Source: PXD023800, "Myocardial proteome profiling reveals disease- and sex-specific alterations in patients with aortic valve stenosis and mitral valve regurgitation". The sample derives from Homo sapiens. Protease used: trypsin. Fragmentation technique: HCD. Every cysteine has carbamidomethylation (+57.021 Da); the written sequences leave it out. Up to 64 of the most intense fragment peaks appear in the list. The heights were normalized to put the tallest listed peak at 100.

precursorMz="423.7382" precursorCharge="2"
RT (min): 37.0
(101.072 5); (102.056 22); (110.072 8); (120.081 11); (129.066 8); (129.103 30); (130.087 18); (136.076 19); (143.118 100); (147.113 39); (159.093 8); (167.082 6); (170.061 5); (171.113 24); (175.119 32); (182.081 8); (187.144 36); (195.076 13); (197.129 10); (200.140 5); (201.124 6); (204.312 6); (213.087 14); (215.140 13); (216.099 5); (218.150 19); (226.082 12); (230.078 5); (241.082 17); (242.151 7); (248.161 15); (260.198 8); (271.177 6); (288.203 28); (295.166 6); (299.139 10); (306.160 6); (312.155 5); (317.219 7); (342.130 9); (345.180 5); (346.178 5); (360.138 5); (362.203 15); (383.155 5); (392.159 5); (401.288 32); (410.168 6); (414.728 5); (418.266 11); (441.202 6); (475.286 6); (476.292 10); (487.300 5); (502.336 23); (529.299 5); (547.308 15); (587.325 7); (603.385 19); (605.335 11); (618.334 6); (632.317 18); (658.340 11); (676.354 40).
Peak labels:
  175.119 y1
  288.203 y2
  401.288 y3
  502.336 y4
  603.385 y5
  271.177 y2-NH3
  226.082 b2-H2O
  102.056 a1
  216.099 a2
Peptide: ENTTLLR (0.98)
Monoisotopic mass: 845.4607 Da
Mass error: +1.4 ppm
Matched intensity: 20%
Backbone bonds with an ion: 5 of 6
From protein: Leiomodin-2 (LMOD2, Q6P5Q4)
Organism: Homo sapiens
Neutral mass: 845.462 Da
Order taken from the database: E1-N2